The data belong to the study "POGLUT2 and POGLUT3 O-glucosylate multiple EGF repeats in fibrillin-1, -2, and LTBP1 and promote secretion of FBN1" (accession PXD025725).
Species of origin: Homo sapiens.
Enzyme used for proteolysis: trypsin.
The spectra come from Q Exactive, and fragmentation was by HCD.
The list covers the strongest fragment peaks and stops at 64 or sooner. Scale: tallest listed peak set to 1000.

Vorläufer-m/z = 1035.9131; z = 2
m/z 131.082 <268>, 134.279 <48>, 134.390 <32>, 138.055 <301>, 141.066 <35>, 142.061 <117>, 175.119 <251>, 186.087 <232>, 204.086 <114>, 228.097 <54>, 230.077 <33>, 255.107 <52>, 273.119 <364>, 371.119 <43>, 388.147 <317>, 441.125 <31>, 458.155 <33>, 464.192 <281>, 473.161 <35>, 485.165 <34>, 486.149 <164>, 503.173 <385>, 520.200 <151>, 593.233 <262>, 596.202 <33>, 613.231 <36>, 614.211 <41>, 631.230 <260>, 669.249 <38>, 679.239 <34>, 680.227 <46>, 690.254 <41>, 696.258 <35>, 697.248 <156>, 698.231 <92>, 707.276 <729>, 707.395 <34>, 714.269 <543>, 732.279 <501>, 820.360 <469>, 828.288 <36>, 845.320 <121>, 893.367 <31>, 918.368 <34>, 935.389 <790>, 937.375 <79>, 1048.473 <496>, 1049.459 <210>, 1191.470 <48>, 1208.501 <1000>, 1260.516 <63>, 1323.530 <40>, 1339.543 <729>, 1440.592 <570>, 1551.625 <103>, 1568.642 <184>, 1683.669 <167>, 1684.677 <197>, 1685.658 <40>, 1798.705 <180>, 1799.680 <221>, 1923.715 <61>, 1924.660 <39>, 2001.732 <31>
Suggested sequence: (+57.02)-TNDDQTMC(+57.02)LDINEC(+57.02)ER
Chance of being right: 65%
Also possible: something else - 35%
Peak annotations: {"a(1)+": 131.082, "y(1)+": 175.119, "internal-ND": 230.077, "b(2)-H2O+": 255.107, "b(2)+": 273.119, "b(3)-NH3+": 371.119, "b(3)+": 388.147, "y(3)+": 464.192, "internal-NDDQ": 473.161, "b(4)-H2O+": 485.165, "b(4)-NH3+": 486.149, "b(4)+": 503.173, "y(4)+": 593.233, "b(5)-NH3+": 614.211, "b(5)+": 631.230, "y(5)-NH3+": 690.254, "y(5)+": 707.276, "b(6)-H2O+": 714.269, "b(6)+": 732.279, "y(6)+": 820.360, "y(7)-NH3+": 918.368, "y(7)+": 935.389, "y(8)+": 1048.473, "y(9)-NH3+": 1191.470, "y(9)+": 1208.501, "y(10)+": 1339.543, "y(11)+": 1440.592, "y(12)-NH3+": 1551.625, "y(12)+": 1568.642, "y(13)+": 1683.669, "y(13)+ iso1": 1684.677, "y(14)+": 1798.705}